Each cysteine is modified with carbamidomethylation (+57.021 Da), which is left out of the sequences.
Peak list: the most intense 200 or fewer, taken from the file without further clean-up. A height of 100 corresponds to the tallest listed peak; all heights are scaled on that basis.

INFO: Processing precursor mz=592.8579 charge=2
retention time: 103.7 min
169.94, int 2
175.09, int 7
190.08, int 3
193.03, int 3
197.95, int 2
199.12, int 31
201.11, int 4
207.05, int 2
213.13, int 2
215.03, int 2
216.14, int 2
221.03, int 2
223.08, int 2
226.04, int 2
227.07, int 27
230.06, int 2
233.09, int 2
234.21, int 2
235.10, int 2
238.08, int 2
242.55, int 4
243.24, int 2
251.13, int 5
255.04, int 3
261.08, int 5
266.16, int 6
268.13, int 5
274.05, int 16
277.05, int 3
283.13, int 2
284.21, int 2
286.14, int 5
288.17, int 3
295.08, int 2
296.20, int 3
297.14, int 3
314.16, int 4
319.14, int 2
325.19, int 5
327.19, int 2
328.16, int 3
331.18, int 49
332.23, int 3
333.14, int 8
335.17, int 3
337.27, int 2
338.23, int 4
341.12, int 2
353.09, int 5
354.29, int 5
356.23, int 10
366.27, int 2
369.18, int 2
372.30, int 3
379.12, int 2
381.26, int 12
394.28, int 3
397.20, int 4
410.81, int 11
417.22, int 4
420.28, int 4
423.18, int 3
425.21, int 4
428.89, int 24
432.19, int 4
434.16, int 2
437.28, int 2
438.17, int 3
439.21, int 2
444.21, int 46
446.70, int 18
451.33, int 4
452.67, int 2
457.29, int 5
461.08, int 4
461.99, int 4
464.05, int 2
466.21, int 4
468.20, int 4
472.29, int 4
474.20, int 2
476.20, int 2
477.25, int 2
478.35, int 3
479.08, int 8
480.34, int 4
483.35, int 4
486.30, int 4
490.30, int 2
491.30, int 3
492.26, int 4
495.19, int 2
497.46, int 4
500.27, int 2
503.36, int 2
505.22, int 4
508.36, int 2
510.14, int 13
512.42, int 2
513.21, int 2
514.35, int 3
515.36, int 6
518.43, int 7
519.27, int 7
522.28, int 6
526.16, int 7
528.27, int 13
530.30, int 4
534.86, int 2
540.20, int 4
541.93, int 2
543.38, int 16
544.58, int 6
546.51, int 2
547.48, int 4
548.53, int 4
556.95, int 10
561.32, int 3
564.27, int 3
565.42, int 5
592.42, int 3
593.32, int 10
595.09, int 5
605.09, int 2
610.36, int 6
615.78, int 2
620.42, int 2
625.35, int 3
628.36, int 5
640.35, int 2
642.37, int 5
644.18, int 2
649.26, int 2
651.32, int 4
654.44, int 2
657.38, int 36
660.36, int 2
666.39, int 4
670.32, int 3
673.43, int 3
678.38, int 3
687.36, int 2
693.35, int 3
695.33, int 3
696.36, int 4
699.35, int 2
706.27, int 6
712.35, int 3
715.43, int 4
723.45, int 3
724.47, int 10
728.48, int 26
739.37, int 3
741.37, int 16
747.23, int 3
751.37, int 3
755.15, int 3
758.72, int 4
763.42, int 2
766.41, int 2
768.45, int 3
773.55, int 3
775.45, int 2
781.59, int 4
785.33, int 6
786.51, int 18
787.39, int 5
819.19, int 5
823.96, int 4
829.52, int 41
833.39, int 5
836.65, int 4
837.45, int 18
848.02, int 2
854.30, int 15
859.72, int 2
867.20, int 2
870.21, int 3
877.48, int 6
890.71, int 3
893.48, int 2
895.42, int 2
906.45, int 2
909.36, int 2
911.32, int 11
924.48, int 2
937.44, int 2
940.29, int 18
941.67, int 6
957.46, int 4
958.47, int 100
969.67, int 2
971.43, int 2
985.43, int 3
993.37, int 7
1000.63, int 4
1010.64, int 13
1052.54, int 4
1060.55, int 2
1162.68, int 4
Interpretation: LIETANVIGVR (99%)
Modified residues: none
Formula: C52H93N15O16
Mass error: +7.4 ppm
Intensity explained: 44%
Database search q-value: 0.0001
Neutral mass: 1183.701 Da
Order not shown by the fragments: none
Annotation: 175.09 = y1, 199.12 = a2, 227.07 = b2, 274.05 = y2, 328.16 = a3, 331.18 = y3, 338.23 = b3-H2O, 356.23 = b3, 444.21 = y4, 457.29 = b4, 510.14 = b5-H2O, 528.27 = b5, 543.38 = y5, 642.37 = b6, 657.38 = y6, 724.47 = b7-NH3, 728.48 = y7, 741.37 = b7, 829.52 = y8, 837.45 = b8-NH3, 854.30 = b8, 911.32 = b9, 958.47 = y9, 1010.64 = b10

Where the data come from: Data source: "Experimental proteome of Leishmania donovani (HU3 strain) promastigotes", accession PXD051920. The sample analysed here came from Leishmania donovani. Conditions of this sample: strain: HU3; material: promastigote cells; time: mid-logarithmic growth phase; medium: RPMI with 10% fetal bovine serum and hemin. Proteins were proteolysed with trypsin. Instrument for these spectra: LTQ Orbitrap Velos. Fragments were measured at unit resolution, so match them within 0.5 m/z.